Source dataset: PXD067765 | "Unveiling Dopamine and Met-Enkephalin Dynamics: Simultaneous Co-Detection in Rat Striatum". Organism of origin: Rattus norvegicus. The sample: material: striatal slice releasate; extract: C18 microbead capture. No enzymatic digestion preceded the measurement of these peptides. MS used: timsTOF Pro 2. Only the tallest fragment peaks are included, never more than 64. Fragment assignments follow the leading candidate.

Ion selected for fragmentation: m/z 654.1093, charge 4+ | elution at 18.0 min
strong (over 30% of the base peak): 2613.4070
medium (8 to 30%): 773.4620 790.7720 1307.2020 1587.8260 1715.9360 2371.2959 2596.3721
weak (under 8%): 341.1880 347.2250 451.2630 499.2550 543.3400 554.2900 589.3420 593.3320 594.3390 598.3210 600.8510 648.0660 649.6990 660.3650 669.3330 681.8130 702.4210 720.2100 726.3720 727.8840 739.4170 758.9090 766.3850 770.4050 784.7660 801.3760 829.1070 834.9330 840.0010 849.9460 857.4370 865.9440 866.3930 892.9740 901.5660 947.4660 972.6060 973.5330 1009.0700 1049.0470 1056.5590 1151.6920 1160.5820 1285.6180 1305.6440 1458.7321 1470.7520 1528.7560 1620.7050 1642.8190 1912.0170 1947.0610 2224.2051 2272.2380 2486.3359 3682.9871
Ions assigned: 347.2250 (y3), 589.3420 (y5), 702.4210 (y6), 773.4620 (y7), 901.5660 (y8), 972.6060 (y9), 543.3400 (y10^2), 600.8510 (y11^2), 1587.8260 (y14), 1715.9360 (y15), 739.4170 (y20^3), 790.7720 (y22^3), 593.3320 (y22^4), 829.1070 (y23^3), 341.1880 (b3), 499.2550 (b5), 598.3210 (b6), 669.3330 (b7), 770.4050 (b8), 1528.7560 (b14), 1912.0170 (b18), 849.9460 (y15-NH3^2), 1049.0470 (y19-H2O^2), 947.4660 (b18-H2O^2), 1307.2020 (p^2), 2613.4070 (p)
Possible sequences: {"KDPGTVATKKEEEDLAKAIELSLK": "99%"}
Mods: none
Elemental formula: C114H197N29O40
Calculated monoisotopic mass: 2612.4273 Da
Precursor error: -7.3 ppm
Intensity explained: 58%
Backbone bonds with an ion: 18 of 23
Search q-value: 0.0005
Order taken from the database: E20-L21, S22-K24